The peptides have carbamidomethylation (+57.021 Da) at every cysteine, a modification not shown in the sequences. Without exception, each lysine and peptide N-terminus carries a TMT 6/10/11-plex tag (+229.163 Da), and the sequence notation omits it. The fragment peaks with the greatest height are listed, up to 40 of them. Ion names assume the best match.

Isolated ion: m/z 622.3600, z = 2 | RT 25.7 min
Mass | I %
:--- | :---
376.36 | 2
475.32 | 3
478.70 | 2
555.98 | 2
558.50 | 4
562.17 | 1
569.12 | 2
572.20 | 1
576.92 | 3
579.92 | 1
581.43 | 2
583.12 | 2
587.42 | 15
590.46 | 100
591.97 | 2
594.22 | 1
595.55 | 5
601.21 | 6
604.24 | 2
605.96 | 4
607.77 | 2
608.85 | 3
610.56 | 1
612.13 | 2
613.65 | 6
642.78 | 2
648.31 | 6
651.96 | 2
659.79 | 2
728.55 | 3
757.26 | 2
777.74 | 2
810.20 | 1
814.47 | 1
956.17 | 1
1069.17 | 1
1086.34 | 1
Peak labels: y1 (376.36) | y2 (475.32)
Top candidate: AAM[+15.9949]SYVK (good)
Monoisotopic mass: 1242.7048 Da | Share of listed intensity explained: 3% | Protein match: Isoform 2 of Cohesin subunit SA-2 (STAG2, Q8N3U4-2) | Residues: 1178-1184 | Protein's organism: Homo sapiens | Observed mass: 1242.705 Da | Stretches of unproven order: A1-Y5

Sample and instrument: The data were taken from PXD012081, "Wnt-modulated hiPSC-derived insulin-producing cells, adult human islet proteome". Origin (species): Homo sapiens. Recorded for this sample: run type: fraction series; material: hiPSC-derived pancreatic endocrine cells and adult pancreatic islets (mixed in TMT pool); extract: basic pH reversed-phase peptide fraction. Digestion: trypsin. Fragmentation by CID; spectra measured on Orbitrap Fusion. Fragments were measured at unit resolution, so match them within 0.5 m/z.